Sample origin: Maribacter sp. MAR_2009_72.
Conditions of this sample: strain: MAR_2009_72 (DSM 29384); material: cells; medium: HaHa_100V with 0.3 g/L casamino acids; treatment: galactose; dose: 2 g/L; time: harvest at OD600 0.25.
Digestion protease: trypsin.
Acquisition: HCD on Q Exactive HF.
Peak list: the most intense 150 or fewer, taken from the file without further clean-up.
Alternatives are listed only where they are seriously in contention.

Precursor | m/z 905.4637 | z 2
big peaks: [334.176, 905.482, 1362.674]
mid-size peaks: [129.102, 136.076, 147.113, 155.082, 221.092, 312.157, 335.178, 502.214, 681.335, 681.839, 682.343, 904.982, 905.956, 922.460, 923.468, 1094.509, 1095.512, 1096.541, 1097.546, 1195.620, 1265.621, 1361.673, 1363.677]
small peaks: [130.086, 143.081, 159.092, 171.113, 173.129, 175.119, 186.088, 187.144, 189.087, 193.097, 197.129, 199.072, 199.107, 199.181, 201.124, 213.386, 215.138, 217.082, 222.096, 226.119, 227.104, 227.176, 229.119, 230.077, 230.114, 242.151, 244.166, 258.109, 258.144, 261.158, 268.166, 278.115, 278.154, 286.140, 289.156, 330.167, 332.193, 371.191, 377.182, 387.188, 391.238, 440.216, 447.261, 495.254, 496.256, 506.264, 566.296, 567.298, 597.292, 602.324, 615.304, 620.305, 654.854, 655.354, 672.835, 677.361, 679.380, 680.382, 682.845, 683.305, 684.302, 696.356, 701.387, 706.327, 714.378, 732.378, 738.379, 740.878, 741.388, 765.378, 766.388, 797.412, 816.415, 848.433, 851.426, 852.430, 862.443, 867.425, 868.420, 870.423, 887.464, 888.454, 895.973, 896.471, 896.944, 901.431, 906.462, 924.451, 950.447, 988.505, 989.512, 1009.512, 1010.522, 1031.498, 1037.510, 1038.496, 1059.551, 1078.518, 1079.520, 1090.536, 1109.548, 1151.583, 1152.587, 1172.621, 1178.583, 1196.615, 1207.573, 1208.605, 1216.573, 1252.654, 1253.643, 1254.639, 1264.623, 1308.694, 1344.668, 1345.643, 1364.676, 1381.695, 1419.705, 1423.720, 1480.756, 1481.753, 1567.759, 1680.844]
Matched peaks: 147.113 (y1); 278.154 (y2); 391.238 (y3); 506.264 (y4); 620.305 (y5); 862.443 (y7); 1009.512 (y8); 1096.541 (y9); 1195.620 (y10); 1308.694 (y11); 654.854 (y11(2+)); 1423.720 (y12); 1480.756 (y13); 740.878 (y13(2+)); 797.412 (y14(2+)); 217.082 (b2); 330.167 (b3); 387.188 (b4); 502.214 (b5); 615.304 (b6); 714.378 (b7); 129.102 (y1-H2O); 130.086 (y1-NH3); 1078.518 (y9-H2O); 1079.520 (y9-NH3); 1178.583 (y10-NH3); 199.072 (b2-H2O); 312.157 (b3-H2O); 597.292 (b6-H2O); 696.356 (b7-H2O); 189.087 (a2); 896.944 (precursor-NH3(2+)); 286.140 (int(LGD)); 334.176 (int(VSF)); 447.261 (int(LVSF)); 335.178 (int(VSF) iso1); 655.354 (y11(2+) iso1); 1010.522 (y8 iso1); 1097.546 (y9 iso1); 1196.615 (y10 iso1); 1481.753 (y13 iso1)
Candidate sequences:
- DTLGDLVSFNKNDLMK | strong
PTMs: none
Elemental formula: C78H128N20O27S
Theoretical neutral mass: 1808.8978 Da
Matched intensity: 30%
Bonds covered: 13 of 15
Observed mass: 1808.913 Da